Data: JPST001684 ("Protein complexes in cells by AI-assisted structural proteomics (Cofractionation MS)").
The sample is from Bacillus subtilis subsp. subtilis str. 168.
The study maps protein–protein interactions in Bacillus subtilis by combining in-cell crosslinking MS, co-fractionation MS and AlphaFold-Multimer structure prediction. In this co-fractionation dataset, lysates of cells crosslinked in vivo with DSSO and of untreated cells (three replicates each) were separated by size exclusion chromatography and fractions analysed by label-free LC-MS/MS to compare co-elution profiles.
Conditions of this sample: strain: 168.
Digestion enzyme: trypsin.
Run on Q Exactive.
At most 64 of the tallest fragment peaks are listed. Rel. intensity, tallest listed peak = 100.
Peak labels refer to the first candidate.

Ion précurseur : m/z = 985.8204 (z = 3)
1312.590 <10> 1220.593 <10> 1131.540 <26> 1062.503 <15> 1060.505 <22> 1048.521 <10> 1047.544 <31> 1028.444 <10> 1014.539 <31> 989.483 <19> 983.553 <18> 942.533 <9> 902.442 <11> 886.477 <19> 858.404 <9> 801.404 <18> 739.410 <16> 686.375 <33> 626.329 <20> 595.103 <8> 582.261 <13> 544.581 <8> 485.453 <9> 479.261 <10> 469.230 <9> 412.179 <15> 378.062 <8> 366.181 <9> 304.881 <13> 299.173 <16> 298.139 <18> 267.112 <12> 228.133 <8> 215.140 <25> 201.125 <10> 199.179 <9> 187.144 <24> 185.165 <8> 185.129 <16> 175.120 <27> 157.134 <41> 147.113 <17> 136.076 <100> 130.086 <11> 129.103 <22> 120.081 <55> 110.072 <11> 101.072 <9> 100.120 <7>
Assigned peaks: [(120.081, "imm. F"), (1047.544, "y9"), (1014.539, "b8"), (129.103, "y1-H2O"), (626.329, "b5"), (886.477, "b7"), (298.139, "int PAE"), (147.113, "y1"), (739.410, "b6"), (412.179, "int PGGAE"), (110.072, "imm. H"), (130.086, "y1-NH3"), (479.261, "b4"), (366.181, "b3"), (101.072, "imm. Q")]
First choice: HDLLFLFQPAEEGPGGAEPM(+15.99)LESDVLK
Assignment confidence: good
Molecular formula: C133H203N31O43S | Calculated mass: 2954.4372 Da | Mass error: +0.7 ppm | Bond coverage: 8 of 26 | Organism: Bacillus subtilis | Observed mass: 2954.439 Da | Residues the ladder does not order: H1-L3, P9-E18, P19-L26